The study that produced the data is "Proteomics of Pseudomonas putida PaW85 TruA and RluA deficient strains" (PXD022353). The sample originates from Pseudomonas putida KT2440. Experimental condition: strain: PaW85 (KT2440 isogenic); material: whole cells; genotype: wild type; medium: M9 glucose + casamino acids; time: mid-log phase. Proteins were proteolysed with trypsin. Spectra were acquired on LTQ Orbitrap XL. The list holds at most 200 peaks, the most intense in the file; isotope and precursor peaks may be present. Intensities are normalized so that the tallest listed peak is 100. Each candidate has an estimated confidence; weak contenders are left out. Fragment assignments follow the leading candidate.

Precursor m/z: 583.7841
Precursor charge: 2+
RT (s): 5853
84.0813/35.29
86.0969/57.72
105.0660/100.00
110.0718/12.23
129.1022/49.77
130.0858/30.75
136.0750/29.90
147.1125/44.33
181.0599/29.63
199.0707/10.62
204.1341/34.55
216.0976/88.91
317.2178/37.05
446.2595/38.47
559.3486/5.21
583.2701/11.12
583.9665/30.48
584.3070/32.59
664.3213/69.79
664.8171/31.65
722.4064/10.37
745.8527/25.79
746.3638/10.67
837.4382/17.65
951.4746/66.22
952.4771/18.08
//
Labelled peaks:
147.1125: y1 +K
204.1341: y2 +G
317.2178: y3 +L
446.2595: y4 +E
559.3486: y5 +I
722.4064: y6 +Y
837.4382: y7 +D
951.4746: y8 +N
216.0976: b2 +SQ
129.1022: y1-H2O
130.0858: y1-NH3
199.0707: b2-NH3
84.0813: imm(K-NH3)
86.0969: imm(L/I)
136.0750: imm(Y)
952.4771: y8 M+1
Leading candidate: SQNDYIELGK [0.90]
Mods: none; Elemental formula: C50H79N13O19; Monoisotopic mass: 1165.5615 Da; Share of listed intensity explained: 62%; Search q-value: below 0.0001; Source protein: Cell division protein ZapE (zapE, Q88NA0); Residues: 274-283; Residues the ladder does not order: S1-Q2